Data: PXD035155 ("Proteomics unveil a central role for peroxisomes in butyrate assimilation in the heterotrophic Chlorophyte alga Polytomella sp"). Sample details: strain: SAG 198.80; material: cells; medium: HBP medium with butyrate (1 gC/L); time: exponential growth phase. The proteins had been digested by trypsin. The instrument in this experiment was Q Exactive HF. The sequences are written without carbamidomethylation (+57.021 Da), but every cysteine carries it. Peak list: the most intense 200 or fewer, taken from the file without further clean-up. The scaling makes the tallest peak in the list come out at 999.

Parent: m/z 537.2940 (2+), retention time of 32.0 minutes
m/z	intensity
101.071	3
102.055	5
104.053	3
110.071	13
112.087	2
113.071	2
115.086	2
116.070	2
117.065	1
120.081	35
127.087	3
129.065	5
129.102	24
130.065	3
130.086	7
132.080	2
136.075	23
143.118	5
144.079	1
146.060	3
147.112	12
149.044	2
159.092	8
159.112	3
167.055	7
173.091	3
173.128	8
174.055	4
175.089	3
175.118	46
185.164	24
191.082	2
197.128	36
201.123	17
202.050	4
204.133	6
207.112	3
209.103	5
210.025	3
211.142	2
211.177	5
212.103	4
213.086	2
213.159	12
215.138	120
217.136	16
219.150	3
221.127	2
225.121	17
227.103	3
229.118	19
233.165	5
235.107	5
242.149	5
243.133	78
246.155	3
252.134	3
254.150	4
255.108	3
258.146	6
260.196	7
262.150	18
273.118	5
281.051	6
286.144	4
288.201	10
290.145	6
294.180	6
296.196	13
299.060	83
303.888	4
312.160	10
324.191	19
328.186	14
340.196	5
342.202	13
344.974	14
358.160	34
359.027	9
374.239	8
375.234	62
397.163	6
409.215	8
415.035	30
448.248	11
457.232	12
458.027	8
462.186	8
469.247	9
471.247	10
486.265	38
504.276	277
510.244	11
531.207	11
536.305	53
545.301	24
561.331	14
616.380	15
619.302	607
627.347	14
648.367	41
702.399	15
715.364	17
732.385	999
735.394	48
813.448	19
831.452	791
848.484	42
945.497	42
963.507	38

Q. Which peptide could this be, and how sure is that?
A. ELVLDELSR (confident)

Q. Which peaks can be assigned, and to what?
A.
732.385,y6
831.452,y7
619.302,y5
504.276,y4
215.138,a2
243.133,b2
375.234,y3
175.118,y1
486.265,y4-H2O
358.160,internal LDE
185.164,internal LV-CO
813.448,y7-H2O
324.191,b3-H2O
229.118,internal LD
262.150,y2
715.364,y6-NH3
201.123,internal LS
225.121,b2-H2O
328.186,internal VLD
342.202,b3
213.159,internal LV
173.128,internal LS-CO
102.055,a1
112.087,imm R-NH3

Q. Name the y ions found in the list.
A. y1, y2, y3, y4, y5, y6 and y7.